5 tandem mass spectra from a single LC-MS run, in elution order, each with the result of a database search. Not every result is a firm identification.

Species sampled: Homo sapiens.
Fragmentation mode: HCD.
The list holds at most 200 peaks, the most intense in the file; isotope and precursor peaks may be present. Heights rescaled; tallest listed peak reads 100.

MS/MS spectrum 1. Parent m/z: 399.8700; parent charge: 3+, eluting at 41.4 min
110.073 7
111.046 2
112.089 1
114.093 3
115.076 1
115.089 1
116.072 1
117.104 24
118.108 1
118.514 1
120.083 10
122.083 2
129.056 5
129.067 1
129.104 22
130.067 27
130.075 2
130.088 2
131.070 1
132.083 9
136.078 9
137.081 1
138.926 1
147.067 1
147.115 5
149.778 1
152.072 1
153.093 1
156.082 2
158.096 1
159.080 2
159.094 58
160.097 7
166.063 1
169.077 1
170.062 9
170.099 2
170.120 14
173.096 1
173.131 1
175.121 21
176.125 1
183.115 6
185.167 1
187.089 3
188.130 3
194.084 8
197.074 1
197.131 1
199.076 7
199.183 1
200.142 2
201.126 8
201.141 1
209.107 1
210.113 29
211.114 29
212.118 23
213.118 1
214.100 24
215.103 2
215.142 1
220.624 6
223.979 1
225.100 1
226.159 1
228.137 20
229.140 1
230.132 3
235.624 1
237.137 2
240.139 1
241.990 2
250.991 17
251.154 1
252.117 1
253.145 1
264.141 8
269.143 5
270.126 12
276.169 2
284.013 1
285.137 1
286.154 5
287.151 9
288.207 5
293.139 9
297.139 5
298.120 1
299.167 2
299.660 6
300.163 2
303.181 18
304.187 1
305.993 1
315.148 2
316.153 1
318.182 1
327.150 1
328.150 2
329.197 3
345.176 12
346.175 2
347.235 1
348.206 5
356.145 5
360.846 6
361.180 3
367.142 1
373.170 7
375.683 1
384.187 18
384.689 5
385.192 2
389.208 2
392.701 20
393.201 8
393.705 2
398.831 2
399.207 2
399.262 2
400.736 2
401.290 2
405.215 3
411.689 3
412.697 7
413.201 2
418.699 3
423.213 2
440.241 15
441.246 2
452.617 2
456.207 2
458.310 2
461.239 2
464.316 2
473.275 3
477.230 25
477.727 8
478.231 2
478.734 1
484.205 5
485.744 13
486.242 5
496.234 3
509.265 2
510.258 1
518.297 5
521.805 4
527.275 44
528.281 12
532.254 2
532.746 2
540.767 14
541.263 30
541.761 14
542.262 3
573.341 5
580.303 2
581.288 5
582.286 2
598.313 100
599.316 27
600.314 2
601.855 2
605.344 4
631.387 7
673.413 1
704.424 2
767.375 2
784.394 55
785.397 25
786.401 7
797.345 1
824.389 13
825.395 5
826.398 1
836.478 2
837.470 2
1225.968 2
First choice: VQWWASHQR [99%]
Formula: C55H76N18O13
Error: +3.5 ppm
Bond coverage: 7 of 8
Interpreted peaks:
H immonium: 110.07
R-NH3 immonium: 112.09
y(1)-NH3: 158.10
AS internal: 159.08
W immonium: 159.09
W immonium iso1: 160.10
y(1): 175.12
y(1) iso1: 176.13
a(2): 200.14
y(3)²⁺: 220.62
SH internal: 225.10
b(2): 228.14
b(2) iso1: 229.14
y(4)²⁺: 264.14
y(2)-NH3: 286.15
QW-CO internal: 287.15
y(5)²⁺: 299.66
y(5)²⁺ iso1: 300.16
y(2): 303.18
y(2) iso1: 304.19
QW internal: 315.15
WW-CO internal: 345.18
WW internal: 373.17
y(6)-NH3²⁺: 384.19
y(6)-NH3²⁺ iso1: 384.69
y(6)-NH3²⁺ iso2: 385.19
y(6)²⁺: 392.70
y(6)²⁺ iso1: 393.20
y(6)²⁺ iso2: 393.71
y(3)-NH3: 423.21
y(3): 440.24
y(3) iso1: 441.25
y(7)-NH3²⁺: 477.23
y(7)-NH3²⁺ iso1: 477.73
y(7)-NH3²⁺ iso2: 478.23
y(7)-NH3²⁺ iso3: 478.73
y(7)²⁺: 485.74
y(7)²⁺ iso1: 486.24
y(4)-H2O: 509.27
y(4): 527.28
y(4) iso1: 528.28
y(8)-H2O²⁺: 540.77
y(8)-NH3²⁺: 541.26
y(8)-NH3²⁺ iso1: 541.76
y(8)-NH3²⁺ iso2: 542.26
y(5)-H2O: 580.30
y(5)-NH3: 581.29
y(5)-NH3 iso1: 582.29
y(5): 598.31
y(5) iso1: 599.32
y(5) iso2: 600.31
y(6)-NH3: 767.38
y(6): 784.39
y(6) iso1: 785.40
y(6) iso2: 786.40

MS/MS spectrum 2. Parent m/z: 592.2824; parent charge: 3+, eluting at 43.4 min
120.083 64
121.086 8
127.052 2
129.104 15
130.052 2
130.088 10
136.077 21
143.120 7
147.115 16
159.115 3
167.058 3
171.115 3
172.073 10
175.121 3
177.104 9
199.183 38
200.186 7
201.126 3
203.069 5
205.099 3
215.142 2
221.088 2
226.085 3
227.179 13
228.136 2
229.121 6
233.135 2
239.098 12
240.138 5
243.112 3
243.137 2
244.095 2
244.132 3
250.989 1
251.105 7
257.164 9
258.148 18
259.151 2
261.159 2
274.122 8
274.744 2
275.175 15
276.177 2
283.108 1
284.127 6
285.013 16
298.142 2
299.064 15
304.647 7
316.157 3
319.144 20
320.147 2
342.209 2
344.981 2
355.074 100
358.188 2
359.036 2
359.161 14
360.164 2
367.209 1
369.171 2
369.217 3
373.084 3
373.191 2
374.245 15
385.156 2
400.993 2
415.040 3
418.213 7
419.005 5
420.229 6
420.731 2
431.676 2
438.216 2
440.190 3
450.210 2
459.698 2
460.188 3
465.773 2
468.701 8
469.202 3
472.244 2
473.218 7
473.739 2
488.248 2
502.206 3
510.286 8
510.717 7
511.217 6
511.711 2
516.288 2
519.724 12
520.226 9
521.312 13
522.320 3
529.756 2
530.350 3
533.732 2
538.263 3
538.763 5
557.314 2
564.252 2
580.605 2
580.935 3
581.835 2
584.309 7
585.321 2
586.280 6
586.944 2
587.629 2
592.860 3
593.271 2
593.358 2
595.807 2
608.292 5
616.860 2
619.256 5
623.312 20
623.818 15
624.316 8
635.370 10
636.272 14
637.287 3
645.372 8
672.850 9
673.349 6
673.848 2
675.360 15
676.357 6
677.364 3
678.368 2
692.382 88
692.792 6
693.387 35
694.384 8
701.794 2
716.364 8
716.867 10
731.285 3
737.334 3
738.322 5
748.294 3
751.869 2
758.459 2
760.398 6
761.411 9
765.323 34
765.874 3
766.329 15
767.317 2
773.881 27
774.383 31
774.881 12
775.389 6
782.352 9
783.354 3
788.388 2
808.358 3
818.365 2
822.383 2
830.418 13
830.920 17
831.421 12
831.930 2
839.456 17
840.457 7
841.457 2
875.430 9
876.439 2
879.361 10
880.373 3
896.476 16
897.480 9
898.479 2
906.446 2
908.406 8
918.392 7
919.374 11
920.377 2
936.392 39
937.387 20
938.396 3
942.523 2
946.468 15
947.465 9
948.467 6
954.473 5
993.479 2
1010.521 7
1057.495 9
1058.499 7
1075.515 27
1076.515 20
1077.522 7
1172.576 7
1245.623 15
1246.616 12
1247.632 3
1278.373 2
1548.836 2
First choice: (+43.01)-WKDYENGFGNFVQK [99%]
Formula: C82H111N21O24
Error: +8.0 ppm
Bond coverage: 12 of 13
Interpreted peaks:
F immonium: 120.08
F immonium iso1: 121.09
y(1)-H2O: 129.10
y(1)-NH3: 130.09
Y immonium: 136.08
y(1): 147.12
y(2)-H2O: 257.16
y(2)-NH3: 258.15
y(2)-NH3 iso1: 259.15
y(4)²⁺: 261.16
y(2): 275.18
y(2) iso1: 276.18
NGF internal: 319.14
NGF internal iso1: 320.15
b(2): 358.19
y(3): 374.25
GNFV internal: 418.21
y(7)²⁺: 420.23
y(7)²⁺ iso1: 420.73
b(6)-NH3²⁺: 431.68
b(6)²⁺: 440.19
b(7)-H2O²⁺: 459.70
b(7)-NH3²⁺: 460.19
b(7)²⁺: 468.70
b(7)²⁺ iso1: 469.20
b(3): 473.22
y(4): 521.31
y(4) iso1: 522.32
b(8)-NH3²⁺: 533.73
p-H2O³⁺: 586.28
a(4): 608.29
b(4)-NH3: 619.26
y(5): 635.37
b(4): 636.27
y(6)-NH3: 675.36
y(6): 692.38
b(11)-NH3²⁺: 692.79
y(6) iso1: 693.39
a(5): 737.33
b(5)-NH3: 748.29
b(5): 765.32
b(5) iso1: 766.33
y(7): 839.46
y(7) iso1: 840.46
y(7) iso2: 841.46
b(6): 879.36
y(8): 896.48
y(8) iso1: 897.48
y(8) iso2: 898.48
a(7): 908.41
b(7)-H2O: 918.39
b(7)-NH3: 919.37
b(7)-NH3 iso1: 920.38
b(7): 936.39
y(9)-NH3: 993.48
y(9): 1010.52

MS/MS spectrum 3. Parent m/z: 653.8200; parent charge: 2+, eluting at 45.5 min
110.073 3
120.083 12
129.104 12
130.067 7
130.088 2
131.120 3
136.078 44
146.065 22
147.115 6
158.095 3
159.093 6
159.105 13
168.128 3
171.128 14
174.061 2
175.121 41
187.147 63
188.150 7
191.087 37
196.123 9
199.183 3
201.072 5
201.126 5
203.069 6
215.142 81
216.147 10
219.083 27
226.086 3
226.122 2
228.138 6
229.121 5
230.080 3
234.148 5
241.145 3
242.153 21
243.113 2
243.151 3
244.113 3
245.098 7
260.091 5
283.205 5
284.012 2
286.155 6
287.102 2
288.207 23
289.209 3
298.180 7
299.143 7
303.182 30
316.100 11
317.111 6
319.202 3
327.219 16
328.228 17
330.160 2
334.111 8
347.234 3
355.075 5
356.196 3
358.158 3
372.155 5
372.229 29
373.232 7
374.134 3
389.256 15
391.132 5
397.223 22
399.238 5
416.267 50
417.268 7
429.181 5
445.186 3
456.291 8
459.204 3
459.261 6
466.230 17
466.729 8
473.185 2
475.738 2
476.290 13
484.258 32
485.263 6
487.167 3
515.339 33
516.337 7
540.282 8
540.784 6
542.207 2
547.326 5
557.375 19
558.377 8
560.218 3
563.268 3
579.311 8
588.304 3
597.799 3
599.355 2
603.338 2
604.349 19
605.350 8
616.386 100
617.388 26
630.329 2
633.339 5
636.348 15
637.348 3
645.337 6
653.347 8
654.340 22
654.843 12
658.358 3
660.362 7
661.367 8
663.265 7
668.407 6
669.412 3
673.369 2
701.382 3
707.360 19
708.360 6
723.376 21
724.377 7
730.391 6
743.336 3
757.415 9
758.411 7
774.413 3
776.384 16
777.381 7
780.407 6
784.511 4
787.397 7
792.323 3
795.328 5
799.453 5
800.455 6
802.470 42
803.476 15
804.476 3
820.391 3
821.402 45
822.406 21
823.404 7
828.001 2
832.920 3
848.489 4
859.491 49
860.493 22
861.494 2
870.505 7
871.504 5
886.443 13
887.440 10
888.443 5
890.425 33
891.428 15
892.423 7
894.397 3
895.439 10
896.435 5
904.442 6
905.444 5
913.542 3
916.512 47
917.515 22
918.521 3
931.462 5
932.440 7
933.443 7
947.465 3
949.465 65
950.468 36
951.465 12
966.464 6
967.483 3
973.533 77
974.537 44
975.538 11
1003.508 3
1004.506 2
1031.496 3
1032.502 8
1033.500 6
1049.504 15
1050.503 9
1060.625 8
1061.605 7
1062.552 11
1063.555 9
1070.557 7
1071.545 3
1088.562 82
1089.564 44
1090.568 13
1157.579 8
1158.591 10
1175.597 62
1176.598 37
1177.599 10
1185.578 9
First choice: MSDGGGWTVIQR [99%]
Formula: C55H87N17O18S
Error: +9.1 ppm
Bond coverage: 11 of 11
Interpreted peaks:
y(1)-NH3: 158.10
W immonium: 159.09
y(1): 175.12
a(2): 191.09
b(2)-H2O: 201.07
TV internal: 201.13
SD internal: 203.07
b(2): 219.08
DGG internal: 230.08
IQ internal: 242.15
GW internal: 244.11
SDG internal: 260.09
y(2)-NH3: 286.16
DGGG internal: 287.10
y(2): 303.18
b(3)-H2O: 316.10
SDGG internal: 317.11
b(3): 334.11
GGGW internal: 358.16
b(4): 391.13
y(3)-NH3: 399.24
y(3): 416.27
y(3) iso1: 417.27
b(6)-H2O: 487.17
y(4): 515.34
y(11)²⁺: 588.30
y(5)-NH3: 599.36
y(5): 616.39
y(5) iso1: 617.39
y(6): 802.47
y(6) iso1: 803.48
y(6) iso2: 804.48
y(7): 859.49
y(7) iso1: 860.49
y(7) iso2: 861.49
y(8): 916.51
y(8) iso1: 917.52
y(8) iso2: 918.52
y(9): 973.53
y(9) iso1: 974.54
y(9) iso2: 975.54
y(10)-H2O: 1070.56
y(10)-NH3: 1071.55
y(10): 1088.56
y(10) iso1: 1089.56
y(10) iso2: 1090.57
y(11)-H2O: 1157.58
y(11)-H2O iso1: 1158.59
y(11): 1175.60
y(11) iso1: 1176.60
y(11) iso2: 1177.60

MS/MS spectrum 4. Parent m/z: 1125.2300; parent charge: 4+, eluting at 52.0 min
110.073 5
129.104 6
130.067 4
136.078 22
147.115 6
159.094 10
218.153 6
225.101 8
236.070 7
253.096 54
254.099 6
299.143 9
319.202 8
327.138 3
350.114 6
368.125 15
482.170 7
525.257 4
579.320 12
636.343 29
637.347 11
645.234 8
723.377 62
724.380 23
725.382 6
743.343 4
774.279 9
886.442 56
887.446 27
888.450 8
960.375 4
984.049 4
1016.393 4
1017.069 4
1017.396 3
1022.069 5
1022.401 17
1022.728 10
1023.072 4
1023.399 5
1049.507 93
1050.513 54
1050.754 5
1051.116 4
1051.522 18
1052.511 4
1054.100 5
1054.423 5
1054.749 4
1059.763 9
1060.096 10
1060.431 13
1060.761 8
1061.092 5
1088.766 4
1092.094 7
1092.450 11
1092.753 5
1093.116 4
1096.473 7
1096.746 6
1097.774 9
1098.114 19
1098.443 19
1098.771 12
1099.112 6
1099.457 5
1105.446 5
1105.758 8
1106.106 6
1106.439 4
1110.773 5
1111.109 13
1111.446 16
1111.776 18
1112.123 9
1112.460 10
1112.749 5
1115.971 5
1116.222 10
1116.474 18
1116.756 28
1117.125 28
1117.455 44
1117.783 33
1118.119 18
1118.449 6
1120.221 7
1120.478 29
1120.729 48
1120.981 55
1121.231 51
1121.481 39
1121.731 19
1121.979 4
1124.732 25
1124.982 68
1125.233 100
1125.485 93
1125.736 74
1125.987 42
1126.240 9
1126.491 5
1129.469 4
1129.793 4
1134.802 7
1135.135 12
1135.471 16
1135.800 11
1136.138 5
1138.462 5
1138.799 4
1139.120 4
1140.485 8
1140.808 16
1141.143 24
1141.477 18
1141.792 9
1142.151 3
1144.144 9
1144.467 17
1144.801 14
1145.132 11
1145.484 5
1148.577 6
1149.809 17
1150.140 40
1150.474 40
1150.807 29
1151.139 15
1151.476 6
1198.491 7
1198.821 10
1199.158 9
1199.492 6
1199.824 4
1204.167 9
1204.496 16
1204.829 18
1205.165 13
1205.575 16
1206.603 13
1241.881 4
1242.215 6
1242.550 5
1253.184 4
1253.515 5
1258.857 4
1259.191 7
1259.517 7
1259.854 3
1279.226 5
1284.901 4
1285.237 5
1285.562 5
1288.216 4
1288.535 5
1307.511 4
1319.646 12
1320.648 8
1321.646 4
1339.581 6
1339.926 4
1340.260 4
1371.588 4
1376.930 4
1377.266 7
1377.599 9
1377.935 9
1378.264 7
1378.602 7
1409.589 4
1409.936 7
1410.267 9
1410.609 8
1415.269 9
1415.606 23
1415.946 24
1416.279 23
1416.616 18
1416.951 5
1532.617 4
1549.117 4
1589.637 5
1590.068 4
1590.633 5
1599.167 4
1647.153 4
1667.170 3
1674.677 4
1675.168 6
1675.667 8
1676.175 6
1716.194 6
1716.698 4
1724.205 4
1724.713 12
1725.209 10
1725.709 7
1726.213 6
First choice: HDN(+0.98)YEGNC(+57.02)AEEDQSGWWFNRC(+57.02)HSANLNGVYYSGPYTAK [65%] / HDNYEGNC(+57.02)AEEDQSGWWFNRC(+57.02)HSANLNGVYYSGPYTAK isolated at M+1 [20%]
Interpreted peaks for the first candidate:
H immonium: 110.07
y(1)-H2O: 129.10
Y immonium: 136.08
y(1): 147.12
W immonium: 159.09
y(2): 218.15
a(2): 225.10
b(2): 253.10
b(2) iso1: 254.10
YY-CO internal: 299.14
y(3): 319.20
YY internal: 327.14
b(3)-H2O: 350.11
b(3): 368.13
y(9)²⁺: 525.26
y(5): 579.32
y(6): 636.34
y(6) iso1: 637.35
y(7): 723.38
y(7) iso1: 724.38
y(7) iso2: 725.38
y(8): 886.44
y(8) iso1: 887.45
y(8) iso2: 888.45
y(9): 1049.51
y(9) iso1: 1050.51
y(9) iso2: 1051.52
p-H2O⁴⁺: 1120.73
p-NH3⁴⁺: 1120.98
p-NH3⁴⁺ iso1: 1121.23
p-NH3⁴⁺ iso2: 1121.48
p-NH3⁴⁺ iso3: 1121.73
p⁴⁺: 1125.23
p⁴⁺ iso1: 1125.49
p⁴⁺ iso2: 1125.74
p⁴⁺ iso3: 1125.99
y(10): 1148.58
y(12): 1319.65
y(12) iso1: 1320.65
y(12) iso2: 1321.65
b(27)²⁺: 1647.15
b(28)-NH3²⁺: 1667.17
b(29)-H2O²⁺: 1716.19
b(29)-H2O²⁺ iso1: 1716.70

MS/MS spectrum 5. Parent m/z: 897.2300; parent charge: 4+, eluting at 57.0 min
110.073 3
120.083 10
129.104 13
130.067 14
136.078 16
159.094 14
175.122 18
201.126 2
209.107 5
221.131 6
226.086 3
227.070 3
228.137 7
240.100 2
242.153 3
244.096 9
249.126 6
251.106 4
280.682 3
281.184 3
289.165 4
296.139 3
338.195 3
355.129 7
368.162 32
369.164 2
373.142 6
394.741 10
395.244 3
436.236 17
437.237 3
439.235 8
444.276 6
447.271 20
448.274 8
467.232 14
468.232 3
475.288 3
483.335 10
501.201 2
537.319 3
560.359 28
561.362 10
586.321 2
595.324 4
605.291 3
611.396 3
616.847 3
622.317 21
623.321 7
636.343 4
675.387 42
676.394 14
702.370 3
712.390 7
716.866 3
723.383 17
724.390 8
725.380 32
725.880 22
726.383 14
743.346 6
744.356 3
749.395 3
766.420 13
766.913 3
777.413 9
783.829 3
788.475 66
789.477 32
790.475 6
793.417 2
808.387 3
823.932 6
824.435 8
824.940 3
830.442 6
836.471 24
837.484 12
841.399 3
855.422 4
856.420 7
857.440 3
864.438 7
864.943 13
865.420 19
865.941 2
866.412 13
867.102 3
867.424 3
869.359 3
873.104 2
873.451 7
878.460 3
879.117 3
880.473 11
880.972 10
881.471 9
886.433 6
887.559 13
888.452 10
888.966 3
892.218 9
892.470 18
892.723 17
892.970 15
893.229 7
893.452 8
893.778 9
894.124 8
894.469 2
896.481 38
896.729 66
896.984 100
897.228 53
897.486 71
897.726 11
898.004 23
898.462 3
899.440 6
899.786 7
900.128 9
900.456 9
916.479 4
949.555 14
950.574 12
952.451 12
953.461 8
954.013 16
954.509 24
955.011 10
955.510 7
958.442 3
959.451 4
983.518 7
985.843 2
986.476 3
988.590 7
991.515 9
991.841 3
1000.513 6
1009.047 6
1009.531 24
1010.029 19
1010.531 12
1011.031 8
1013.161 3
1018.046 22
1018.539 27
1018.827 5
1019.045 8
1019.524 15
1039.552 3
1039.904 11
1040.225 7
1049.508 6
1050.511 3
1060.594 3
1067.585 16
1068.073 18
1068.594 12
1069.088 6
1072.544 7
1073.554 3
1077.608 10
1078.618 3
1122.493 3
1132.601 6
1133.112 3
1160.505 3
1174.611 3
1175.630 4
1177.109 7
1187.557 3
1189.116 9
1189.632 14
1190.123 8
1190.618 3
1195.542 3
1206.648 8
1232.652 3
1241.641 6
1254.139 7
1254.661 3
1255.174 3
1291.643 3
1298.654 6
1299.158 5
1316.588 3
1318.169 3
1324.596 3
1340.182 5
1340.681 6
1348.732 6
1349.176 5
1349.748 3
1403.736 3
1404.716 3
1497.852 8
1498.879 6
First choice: QVKIKQLLQEN(+0.98)EVQFLDKGDENTVIDLGSKR [40%] / QVKIKQLLQENEVQ(+0.98)FLDKGDENTVIDLGSKR [20%] / QVKIKQLLQ(+0.98)ENEVQFLDKGDENTVIDLGSKR [15%] / QVKIKQLLQENEVQFLDKGDENTVIDLGSKR isolated at M+1 [10%]
Interpreted peaks for the first candidate:
F immonium: 120.08
y(1): 175.12
b(2): 228.14
y(5)²⁺: 280.68
y(6)²⁺: 338.20
QEN(+0.98)-H2O internal: 355.13
QEN(+0.98) internal: 373.14
y(7)²⁺: 394.74
y(7)²⁺ iso1: 395.24
y(8)²⁺: 444.28
y(4): 447.27
y(4) iso1: 448.27
IKQL internal: 483.34
y(5): 560.36
y(5) iso1: 561.36
y(17)³⁺: 636.34
y(6): 675.39
y(6) iso1: 676.39
y(13)²⁺: 702.37
y(14)²⁺: 766.42
y(7): 788.48
y(7) iso1: 789.48
y(7) iso2: 790.48
y(21)³⁺: 793.42
y(15)²⁺: 823.93
y(15)²⁺ iso1: 824.44
y(15)²⁺ iso2: 824.94
y(23)³⁺: 879.12
y(16)²⁺: 880.47
y(16)²⁺ iso1: 880.97
y(16)²⁺ iso2: 881.47
y(17)²⁺: 954.01
y(25)³⁺: 954.51
y(9): 988.59
y(18)-H2O²⁺: 1009.05
b(26)³⁺: 1009.53
y(18)²⁺: 1018.05
y(18)²⁺ iso1: 1018.54
y(18)²⁺ iso2: 1019.05
y(19)²⁺: 1067.59
y(22)²⁺: 1254.14
y(23)²⁺: 1318.17
y(13): 1403.74